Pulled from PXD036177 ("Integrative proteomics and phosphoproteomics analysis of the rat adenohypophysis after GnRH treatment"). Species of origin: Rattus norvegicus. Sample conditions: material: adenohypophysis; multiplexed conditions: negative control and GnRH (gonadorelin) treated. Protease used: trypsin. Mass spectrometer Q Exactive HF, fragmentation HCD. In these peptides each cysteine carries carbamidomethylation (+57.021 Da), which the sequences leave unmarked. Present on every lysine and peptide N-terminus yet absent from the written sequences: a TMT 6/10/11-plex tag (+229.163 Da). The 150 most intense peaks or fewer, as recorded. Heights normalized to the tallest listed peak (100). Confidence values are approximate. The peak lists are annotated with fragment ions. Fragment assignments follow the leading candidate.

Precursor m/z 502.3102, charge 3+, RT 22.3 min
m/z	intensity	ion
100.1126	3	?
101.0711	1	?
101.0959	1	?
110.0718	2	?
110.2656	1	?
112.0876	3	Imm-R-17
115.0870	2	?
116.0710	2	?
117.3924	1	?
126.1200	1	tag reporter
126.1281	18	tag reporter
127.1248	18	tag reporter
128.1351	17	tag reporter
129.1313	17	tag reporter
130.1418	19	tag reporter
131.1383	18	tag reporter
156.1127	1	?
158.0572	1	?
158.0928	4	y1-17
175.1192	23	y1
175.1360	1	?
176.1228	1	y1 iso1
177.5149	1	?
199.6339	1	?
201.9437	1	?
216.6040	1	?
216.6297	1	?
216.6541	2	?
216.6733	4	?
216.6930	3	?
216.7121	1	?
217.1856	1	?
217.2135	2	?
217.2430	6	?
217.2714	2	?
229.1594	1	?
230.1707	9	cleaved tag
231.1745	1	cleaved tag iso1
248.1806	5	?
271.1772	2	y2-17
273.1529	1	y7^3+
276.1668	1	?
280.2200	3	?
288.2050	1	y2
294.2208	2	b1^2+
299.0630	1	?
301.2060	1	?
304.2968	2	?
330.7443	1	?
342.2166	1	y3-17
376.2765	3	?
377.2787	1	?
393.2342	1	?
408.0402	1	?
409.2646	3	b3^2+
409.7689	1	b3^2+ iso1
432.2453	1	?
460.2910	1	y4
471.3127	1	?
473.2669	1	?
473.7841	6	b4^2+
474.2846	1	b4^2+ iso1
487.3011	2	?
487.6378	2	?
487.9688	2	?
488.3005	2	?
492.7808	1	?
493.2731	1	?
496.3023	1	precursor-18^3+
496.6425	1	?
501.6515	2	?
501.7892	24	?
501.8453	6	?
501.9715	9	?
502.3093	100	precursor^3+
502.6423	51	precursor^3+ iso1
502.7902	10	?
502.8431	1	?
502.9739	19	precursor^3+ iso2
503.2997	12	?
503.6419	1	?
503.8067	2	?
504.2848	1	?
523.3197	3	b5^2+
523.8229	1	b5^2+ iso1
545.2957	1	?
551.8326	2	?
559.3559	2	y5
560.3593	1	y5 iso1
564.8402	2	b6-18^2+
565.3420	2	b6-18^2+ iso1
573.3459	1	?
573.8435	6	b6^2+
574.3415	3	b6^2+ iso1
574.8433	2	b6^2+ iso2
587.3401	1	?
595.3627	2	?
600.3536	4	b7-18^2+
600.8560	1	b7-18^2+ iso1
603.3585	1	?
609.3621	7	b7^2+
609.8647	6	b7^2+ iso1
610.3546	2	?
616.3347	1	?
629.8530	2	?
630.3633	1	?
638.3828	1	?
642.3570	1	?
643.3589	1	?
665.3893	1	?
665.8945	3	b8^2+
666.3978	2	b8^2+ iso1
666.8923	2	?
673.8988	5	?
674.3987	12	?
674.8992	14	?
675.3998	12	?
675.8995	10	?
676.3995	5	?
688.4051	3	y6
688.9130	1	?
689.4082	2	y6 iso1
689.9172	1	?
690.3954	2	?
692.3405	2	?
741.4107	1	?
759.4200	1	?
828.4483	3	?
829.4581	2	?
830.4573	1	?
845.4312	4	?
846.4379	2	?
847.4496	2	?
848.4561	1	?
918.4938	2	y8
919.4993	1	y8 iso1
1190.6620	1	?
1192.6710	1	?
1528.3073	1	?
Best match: KTEEVTALR (confidence 0.99)
Bonds covered: 8 of 8